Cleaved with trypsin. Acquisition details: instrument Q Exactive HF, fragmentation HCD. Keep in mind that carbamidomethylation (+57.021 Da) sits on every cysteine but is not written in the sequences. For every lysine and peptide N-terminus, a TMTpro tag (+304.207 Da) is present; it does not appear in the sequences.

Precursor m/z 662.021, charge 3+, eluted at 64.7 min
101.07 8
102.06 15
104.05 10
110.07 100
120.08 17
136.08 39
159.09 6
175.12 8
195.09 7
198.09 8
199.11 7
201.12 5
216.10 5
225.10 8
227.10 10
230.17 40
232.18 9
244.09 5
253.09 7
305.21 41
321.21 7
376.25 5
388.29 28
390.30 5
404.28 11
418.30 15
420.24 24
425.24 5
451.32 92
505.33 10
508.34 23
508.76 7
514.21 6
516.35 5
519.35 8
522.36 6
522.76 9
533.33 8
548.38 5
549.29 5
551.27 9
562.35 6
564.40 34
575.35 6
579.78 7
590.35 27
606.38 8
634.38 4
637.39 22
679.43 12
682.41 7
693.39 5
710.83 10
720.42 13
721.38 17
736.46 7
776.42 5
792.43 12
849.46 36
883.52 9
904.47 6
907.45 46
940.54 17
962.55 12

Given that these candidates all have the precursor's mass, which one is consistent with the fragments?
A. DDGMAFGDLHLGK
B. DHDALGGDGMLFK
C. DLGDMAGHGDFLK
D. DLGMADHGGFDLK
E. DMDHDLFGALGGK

The peptide is DLGMADHGGFDLK (D). b and y ion matches: 3 for A, 2 for B, 10 for C, 15 for D and 4 for E.

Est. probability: 0.99
Fragment assignments:
* 104.05 = imm M
* 110.07 = imm H
* 120.08 = imm F
* 195.09 = int. HG
* 225.10 = int. DH-28
* 253.09 = int. DH
* 305.21 = whole tag
* 420.24 = b1
* 451.32 = y1
* 505.33 = a2
* 522.76 = b7^2+
* 533.33 = b2
* 551.27 = b8^2+
* 562.35 = a3
* 564.40 = y2
* 579.78 = b9^2+
* 590.35 = b3
* 679.43 = y3
* 693.39 = a4
* 710.83 = b11^2+
* 721.38 = b4
* 792.43 = b5
* 883.52 = y5
* 907.45 = b6
* 940.54 = y6